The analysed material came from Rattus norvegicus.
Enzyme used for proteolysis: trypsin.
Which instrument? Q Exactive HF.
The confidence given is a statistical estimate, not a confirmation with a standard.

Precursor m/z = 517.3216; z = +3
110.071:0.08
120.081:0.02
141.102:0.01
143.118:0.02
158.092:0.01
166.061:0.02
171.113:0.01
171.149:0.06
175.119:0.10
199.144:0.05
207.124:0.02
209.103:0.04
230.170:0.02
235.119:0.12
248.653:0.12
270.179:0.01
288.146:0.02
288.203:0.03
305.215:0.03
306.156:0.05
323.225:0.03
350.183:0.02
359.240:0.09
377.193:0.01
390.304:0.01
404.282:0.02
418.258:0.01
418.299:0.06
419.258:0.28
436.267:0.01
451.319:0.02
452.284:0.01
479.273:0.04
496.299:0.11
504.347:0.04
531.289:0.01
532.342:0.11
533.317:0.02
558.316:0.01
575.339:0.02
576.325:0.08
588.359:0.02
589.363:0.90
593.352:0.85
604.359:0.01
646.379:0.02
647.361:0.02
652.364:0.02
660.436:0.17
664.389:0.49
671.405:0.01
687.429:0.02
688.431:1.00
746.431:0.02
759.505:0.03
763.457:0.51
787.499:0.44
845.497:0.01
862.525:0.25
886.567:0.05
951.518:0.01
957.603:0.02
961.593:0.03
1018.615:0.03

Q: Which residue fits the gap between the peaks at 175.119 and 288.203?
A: The gap is 113.084, which matches leucine or isoleucine (L/I), residue mass 113.084.

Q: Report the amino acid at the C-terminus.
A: Arginine [R].

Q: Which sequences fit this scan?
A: [TMTpro]-NLGVVVAPHALR, 0.99

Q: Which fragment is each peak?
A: 688.431 [b4+], 589.363 [b3+], 593.352 [y5+], 763.457 [y7+], 664.389 [y6+], 787.499 [b5+], 419.258 [b1+], 862.525 [y8+], 660.436 [a4+], 235.119 [int. PH], 248.653 [y4++], 532.342 [b2+], 496.299 [y4+], 175.119 [y1+], 359.240 [y3+], 576.325 [y5-NH3+], 110.071 [immonium H], 171.149 [int. VV-CO], 199.144 [int. VV], 886.567 [b6+], 306.156 [int. APH], 504.347 [a2+], 209.103 [int. HA], 479.273 [y4-NH3+], 305.215 [tag ion], 961.593 [y9+], 1018.615 [y10+], 759.505 [a5+], 288.203 [y2+], 207.124 [int. PH-CO], 746.431 [y7-NH3+], 957.603 [b7+], 647.361 [y6-NH3+], 143.118 [int. LG-CO], 158.092 [y1-NH3+], 377.193 [int. APHA], 270.179 [int. LGV], 845.497 [y8-NH3+], 171.113 [int. LG], 671.405 [b4-NH3+]

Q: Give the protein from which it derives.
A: Large ribosomal subunit protein bL9m (Mrpl9, Q641X9), residues 193 to 204; the same sequence is also encoded elsewhere (other genes: 4).

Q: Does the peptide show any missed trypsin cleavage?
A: Zero.

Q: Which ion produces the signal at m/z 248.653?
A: The ion y4++ gives the peak at m/z 248.653; it corresponds to the last 4 residues (HALR), charge 2+.

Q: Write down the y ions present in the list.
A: y1, y2, y3, y4, y5, y6, y7, y8, y9 and y10.